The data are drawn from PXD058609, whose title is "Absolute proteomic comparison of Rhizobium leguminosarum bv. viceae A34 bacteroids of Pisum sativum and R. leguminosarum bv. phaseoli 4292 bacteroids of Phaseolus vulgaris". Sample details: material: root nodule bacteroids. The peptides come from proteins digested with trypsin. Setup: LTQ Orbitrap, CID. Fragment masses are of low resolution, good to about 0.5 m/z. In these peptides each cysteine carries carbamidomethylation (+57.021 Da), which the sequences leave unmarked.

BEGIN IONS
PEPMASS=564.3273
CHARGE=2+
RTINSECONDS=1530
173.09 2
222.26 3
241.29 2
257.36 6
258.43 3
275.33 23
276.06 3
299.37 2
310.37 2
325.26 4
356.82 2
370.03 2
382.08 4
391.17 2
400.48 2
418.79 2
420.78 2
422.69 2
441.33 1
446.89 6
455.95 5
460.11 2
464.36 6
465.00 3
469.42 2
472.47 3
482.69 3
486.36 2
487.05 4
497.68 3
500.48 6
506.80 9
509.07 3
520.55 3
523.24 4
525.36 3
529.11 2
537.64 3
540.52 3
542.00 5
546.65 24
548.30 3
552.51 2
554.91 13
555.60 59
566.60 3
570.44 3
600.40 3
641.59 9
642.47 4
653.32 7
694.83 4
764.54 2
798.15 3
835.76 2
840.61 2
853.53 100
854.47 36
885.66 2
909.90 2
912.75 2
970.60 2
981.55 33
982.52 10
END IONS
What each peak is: 275.33: y(2), 840.61: y(8), 464.36: y(9)(2+), 570.44: b(6), 641.59: b(7), 853.53: b(9), 981.55: b(10), 257.36: y(2)-18, 469.42: y(4)-18, 540.52: y(5)-18, 552.51: b(6)-18, 173.09: a(2), 555.60: p-18(2+), 642.47: b(7)+i, 854.47: b(9)+i, 982.52: b(10)+i
Call: SLSGPKAPDKK (confidence 99%)
Formula: C49H86N14O16
Calculated monoisotopic mass: 1126.6346 Da
Share of listed intensity explained: 63%
Observed mass: 1126.640 Da
Order taken from the database: S1-L2, G4-K6, P8-D9